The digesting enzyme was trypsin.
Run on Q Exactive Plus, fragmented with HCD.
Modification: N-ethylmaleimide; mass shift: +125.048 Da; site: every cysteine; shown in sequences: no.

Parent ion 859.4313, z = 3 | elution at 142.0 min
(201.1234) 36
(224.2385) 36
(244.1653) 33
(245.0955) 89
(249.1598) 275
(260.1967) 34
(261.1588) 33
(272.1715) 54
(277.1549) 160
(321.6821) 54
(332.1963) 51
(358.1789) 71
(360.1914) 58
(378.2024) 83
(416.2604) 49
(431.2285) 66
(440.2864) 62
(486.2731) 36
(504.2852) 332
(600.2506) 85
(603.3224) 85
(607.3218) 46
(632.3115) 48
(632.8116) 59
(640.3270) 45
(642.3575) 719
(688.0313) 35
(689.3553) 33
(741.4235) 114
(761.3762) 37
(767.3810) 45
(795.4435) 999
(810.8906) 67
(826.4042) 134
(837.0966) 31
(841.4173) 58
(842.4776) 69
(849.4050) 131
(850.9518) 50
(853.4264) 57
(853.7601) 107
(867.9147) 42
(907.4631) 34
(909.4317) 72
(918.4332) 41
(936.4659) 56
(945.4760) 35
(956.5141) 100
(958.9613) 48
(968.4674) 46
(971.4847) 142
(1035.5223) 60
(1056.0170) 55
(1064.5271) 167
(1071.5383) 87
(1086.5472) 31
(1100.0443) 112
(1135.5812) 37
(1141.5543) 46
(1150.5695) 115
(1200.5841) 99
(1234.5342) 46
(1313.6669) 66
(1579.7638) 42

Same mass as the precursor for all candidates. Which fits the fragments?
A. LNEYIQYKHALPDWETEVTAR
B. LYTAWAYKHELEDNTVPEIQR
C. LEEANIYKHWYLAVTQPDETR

B

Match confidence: 0.99
Annotated peaks:
416.2604,y3
642.3575,y5
321.6821,y5 2+
741.4235,y6
842.4776,y7
956.5141,y8
1071.5383,y9
1200.5841,y10
1313.6669,y11
1579.7638,y13
971.4847,y16 2+
1064.5271,y17 2+
1100.0443,y18 2+
1150.5695,y19 2+
767.3810,y19 3+
277.1549,b2
378.2024,b3
632.3115,b10 2+
810.8906,b13 2+
867.9147,b14 2+
918.4332,b15 2+
1056.0170,y17-NH3 2+
1141.5543,y19-H2O 2+
360.1914,b3-H2O
431.2285,b4-H2O
909.4317,b15-H2O 2+
958.9613,b16-H2O 2+
249.1598,a2
853.4264,precursor-H2O 3+
853.7601,precursor-NH3 3+
201.1234,internal-TV
632.8116,b10 2+ isotope